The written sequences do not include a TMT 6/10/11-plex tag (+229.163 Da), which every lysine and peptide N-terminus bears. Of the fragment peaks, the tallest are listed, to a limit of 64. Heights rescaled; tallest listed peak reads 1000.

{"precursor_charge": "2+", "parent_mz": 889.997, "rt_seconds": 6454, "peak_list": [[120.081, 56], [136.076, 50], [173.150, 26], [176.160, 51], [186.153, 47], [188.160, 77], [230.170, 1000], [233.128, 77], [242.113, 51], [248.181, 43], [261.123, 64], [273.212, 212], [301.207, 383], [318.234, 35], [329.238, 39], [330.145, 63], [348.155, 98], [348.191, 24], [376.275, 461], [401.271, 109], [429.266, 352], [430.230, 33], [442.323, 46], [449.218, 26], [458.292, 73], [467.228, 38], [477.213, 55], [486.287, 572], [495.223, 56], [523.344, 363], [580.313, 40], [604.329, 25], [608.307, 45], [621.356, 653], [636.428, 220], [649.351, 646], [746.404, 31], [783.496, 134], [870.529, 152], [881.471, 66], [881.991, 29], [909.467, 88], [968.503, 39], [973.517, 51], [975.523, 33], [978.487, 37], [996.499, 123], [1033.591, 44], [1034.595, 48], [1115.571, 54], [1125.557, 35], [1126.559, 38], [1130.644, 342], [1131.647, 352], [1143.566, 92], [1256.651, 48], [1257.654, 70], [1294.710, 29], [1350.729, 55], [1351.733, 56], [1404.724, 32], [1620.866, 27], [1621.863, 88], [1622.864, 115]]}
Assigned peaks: 376.28 y1, 523.34 y2, 636.43 y3, 783.50 y4, 870.53 y5, 1033.59 y6, 1130.64 y7, 1350.73 y9, 301.21 b1, 429.27 b2, 486.29 b3, 649.35 b4, 746.40 b5, 909.47 b6, 996.50 b7, 1143.57 b8, 1256.65 b9, 978.49 b7-H2O, 1125.56 b8-H2O, 273.21 a1, 401.27 a2, 458.29 a3, 621.36 a4, 881.47 a6, 968.50 a7, 1115.57 a8, 233.13 YP-CO internal, 261.12 YP internal, 330.15 PYS-H2O internal, 348.16 PYS internal, 348.19 SFL internal, 495.22 PYSF internal, 608.31 PYSFL internal, 120.08 imm. F, 136.08 imm. Y, 230.17 intact tag, 1034.60 y6 isotope, 1126.56 b8-H2O isotope, 1131.65 y7 isotope, 1257.65 b9 isotope, 1351.73 y9 isotope
Candidate sequences:
1) AQGYPYSFLFK (99%)
PTMs: only the fixed ones; Elemental formula: C82[13C]8H129N15[15N]2O20; Calculated monoisotopic mass: 1777.9809 Da; Matched intensity: 88%; Cleavages seen: 10 of 10; Protein: GH11935p (Ostgamma, Q8SY53); Location: 320-330; Species: Drosophila melanogaster; Order not fixed by the main ion series: none

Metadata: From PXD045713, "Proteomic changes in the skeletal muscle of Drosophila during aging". Source species: Drosophila melanogaster. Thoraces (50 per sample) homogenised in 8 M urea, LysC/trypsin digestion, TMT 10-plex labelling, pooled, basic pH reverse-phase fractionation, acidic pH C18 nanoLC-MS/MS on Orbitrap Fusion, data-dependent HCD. Recorded for this sample: run type: fraction series; strain: w1118; material: thorax (skeletal muscle), male; mixed conditions: age 1 week and 8 weeks; fraction: 15. The digestion used trypsin. Instrument: Orbitrap Fusion (fragmentation by HCD).